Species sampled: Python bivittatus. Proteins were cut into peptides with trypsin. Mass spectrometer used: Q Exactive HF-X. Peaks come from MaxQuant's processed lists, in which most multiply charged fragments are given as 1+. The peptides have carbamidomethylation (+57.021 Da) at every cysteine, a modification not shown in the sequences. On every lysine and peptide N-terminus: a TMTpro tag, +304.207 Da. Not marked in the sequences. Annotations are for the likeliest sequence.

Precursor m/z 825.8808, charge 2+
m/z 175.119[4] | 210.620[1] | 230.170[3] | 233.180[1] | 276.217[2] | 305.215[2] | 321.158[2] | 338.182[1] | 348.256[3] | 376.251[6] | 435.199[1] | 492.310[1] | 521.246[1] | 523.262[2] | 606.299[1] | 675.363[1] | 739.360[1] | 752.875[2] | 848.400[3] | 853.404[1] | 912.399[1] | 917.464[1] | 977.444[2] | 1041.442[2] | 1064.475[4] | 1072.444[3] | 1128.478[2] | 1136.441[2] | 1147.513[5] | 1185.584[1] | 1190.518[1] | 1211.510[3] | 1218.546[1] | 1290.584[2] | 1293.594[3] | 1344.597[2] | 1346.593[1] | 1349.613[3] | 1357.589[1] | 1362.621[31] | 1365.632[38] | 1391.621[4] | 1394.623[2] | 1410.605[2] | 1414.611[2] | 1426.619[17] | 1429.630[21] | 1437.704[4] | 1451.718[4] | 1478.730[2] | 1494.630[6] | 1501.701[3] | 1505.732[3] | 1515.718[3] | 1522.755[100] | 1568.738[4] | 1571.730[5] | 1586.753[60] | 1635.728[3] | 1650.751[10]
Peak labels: 175.119 (y1); 305.215 (cleaved tag); 321.158 (y2-NH3); 338.182 (y2); 348.256 (a1); 376.251 (b1); 435.199 (y3-NH3); 523.262 (y4); 606.299 (y5-CH4SO); 675.363 (b4-CH4SO); 739.360 (b4); 848.400 (y7-CH4SO); 853.404 (b5); 912.399 (y7); 917.464 (b6-CH4SO); 977.444 (y8-CH4SO); 1041.442 (y8); 1064.475 (y9-CH4SO); 1211.510 (y10-CH4SO); 1650.751 (prec)
Candidates, best first:
#1 AM[+15.9949]SENQM[+15.9949]ANYR - probable, 90%
Mods: oxidation on M2 and oxidation on M7; Error: +0.5 ppm; Intensity explained: 13%; Backbone bonds with an ion: 7 of 10